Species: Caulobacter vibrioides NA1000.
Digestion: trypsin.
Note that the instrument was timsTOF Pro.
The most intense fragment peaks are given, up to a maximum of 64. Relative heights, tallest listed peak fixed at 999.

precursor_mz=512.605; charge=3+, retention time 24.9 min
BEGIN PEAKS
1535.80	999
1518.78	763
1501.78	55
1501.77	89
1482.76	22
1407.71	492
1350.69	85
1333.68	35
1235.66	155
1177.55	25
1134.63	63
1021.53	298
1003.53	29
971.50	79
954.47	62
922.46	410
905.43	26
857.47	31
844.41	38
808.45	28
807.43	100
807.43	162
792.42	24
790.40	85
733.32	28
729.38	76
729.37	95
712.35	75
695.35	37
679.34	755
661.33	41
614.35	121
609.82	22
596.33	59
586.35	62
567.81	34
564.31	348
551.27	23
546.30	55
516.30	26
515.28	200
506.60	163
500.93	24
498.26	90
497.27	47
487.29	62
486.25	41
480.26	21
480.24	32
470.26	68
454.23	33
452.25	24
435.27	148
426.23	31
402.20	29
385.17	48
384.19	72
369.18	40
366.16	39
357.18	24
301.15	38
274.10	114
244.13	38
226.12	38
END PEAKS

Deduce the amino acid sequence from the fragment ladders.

Neutral mass 1534.793 Da (precursor m/z 512.605, 3+).

y ladder, starting at 19.018 for water plus a proton, read from the C-terminus:
y? 435.27: +416.25 = unidentified residues
y? 564.31: +129.04 = E
y? 679.34: +115.03 = D
y? 807.43: +128.09 = K
y? 922.46: +115.03 = D
y? 1021.53: +99.07 = V
y? 1235.66: +214.13 = possibly L/I + T (order not shown)
y? 1350.69: +115.03 = D
y? 1407.71: +57.02 = G
From the last y ion to the whole peptide (MH+): 128.09 = K

The b-ion series, read from the N-terminus, with a start of 1.007 (one proton):
b? 301.15: +300.14 = unidentified residues
b? 402.20: +101.05 = T
b? 515.28: +113.08 = L/I
b? 614.35: +99.07 = V
b? 729.37: +115.02 = D
b? 857.47: +128.10 = K

That gives KGDTLVDKDE<gap 416.25>; these steps do not settle the rest. I and L are not distinguished.

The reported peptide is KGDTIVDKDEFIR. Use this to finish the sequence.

416.25: FIR, 416.254 by calculation
The peptide's calculated mass is 1534.799 Da.

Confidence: confident, 99%
Marked peaks: precursor = 1535.80, y5 = 679.34, y12 = 1407.71, y7 = 922.46, y4 = 564.31, y8 = 1021.53, b5 = 515.28, precursor-H2O 3+ = 506.60, y10 = 1235.66, y3 = 435.27, b6 = 614.35, internal GDT = 274.10, y6 = 807.43, b7 = 729.37, b5-NH3 = 498.26, y11 = 1350.69, y6-NH3 = 790.40, b7-NH3 = 712.35, b4-H2O = 384.19, a6 = 586.35, a5 = 487.29, y4-H2O = 546.30, b4-NH3 = 385.17, b5-H2O = 497.27, y5-H2O = 661.33, b3 = 301.15, internal DK = 244.13, y12-H2O 2+ = 695.35, y9 2+ = 567.81, b8 = 857.47, b4 = 402.20, y7-NH3 = 905.43, b10 2+ = 551.27, y10-NH3 2+ = 609.82